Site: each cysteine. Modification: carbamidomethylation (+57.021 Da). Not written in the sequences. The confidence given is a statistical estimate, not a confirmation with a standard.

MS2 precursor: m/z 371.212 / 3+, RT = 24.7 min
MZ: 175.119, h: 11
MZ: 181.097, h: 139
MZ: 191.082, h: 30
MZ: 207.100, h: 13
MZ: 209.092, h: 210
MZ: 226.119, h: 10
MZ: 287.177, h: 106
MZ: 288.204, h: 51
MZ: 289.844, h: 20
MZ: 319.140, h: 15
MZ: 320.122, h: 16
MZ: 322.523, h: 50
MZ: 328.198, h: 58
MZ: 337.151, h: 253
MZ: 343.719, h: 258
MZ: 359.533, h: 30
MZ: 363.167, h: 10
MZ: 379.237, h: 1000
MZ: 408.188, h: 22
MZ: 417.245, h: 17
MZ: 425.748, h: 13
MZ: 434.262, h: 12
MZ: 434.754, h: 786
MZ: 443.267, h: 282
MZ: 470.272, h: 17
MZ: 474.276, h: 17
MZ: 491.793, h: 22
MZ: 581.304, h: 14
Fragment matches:
379.237: y6 2+
434.754: y7-NH3 2+
443.267: y7 2+
343.719: y5 2+
337.151: b3-H2O
209.092: b2-H2O
287.177: y4 2+
328.198: y8 3+
288.204: y2
491.793: y8 2+
408.188: b4-H2O
470.272: int ALRE
417.245: y3
434.262: y7-H2O 2+
175.119: y1
226.119: int PQ
Possible peptides:
- EPQALRELR: 99%
Modifications: none; Molecular formula: C47H82N16O15; Share of listed intensity explained: 89%

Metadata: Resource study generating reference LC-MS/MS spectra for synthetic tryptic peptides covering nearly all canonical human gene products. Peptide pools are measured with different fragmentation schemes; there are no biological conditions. Recorded for this sample: run type: standard. MS2 fragmentation method: HCD. No biological sample was used; the peptides were synthesised.